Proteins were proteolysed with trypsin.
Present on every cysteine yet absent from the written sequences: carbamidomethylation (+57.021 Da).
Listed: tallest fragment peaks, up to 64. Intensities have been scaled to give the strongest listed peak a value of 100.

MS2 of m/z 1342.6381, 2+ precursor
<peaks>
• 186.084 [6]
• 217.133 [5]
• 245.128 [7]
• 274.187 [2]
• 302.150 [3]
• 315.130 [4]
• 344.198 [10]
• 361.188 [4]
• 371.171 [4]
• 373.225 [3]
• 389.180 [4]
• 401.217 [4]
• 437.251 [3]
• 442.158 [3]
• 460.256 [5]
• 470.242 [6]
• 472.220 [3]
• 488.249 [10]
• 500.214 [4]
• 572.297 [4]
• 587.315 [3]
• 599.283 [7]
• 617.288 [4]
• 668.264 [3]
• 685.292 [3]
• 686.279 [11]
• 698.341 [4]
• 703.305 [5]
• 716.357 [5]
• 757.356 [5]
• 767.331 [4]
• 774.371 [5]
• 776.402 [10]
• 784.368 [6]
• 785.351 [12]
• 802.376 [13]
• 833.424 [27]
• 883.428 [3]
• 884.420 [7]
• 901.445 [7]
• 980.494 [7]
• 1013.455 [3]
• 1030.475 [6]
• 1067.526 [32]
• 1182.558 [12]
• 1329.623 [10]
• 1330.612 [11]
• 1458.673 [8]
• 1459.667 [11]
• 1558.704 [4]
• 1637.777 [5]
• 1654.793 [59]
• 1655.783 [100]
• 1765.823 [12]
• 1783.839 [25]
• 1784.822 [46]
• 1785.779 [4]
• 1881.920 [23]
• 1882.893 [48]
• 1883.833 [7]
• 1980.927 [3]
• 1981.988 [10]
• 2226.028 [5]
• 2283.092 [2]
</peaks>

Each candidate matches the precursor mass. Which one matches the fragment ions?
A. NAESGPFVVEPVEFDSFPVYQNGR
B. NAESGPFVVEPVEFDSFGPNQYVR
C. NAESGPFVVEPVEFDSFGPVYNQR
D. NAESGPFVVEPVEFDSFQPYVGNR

Answer: B
Tally of matched b and y ions: 17 for A, 20 for B, 18 for C and 17 for D.

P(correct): 0.99
Fragment ions:
b2: 186.084
internal PF-CO: 217.133
internal PF: 245.128
y2: 274.187
internal GPF: 302.150
b3: 315.130
internal PFV: 344.198
internal SGPF: 389.180
internal GPFV: 401.217
y3: 437.251
b5-NH3: 442.158
b7-H2O: 685.292
b7-NH3: 686.279
b7: 703.305
y6: 776.402
b8-H2O: 784.368
b8-NH3: 785.351
b8: 802.376
y7: 833.424
b9-H2O: 883.428
b9-NH3: 884.420
b9: 901.445
y8: 980.494
b10-NH3: 1013.455
b10: 1030.475
y9: 1067.526
y10: 1182.558
y11: 1329.623
y12: 1458.673
y12 iso1: 1459.667
y14-NH3: 1637.777
y14: 1654.793
y14 iso1: 1655.783
y15-H2O: 1765.823
y15: 1783.839
y16: 1882.893
y17: 1981.988
y20: 2283.092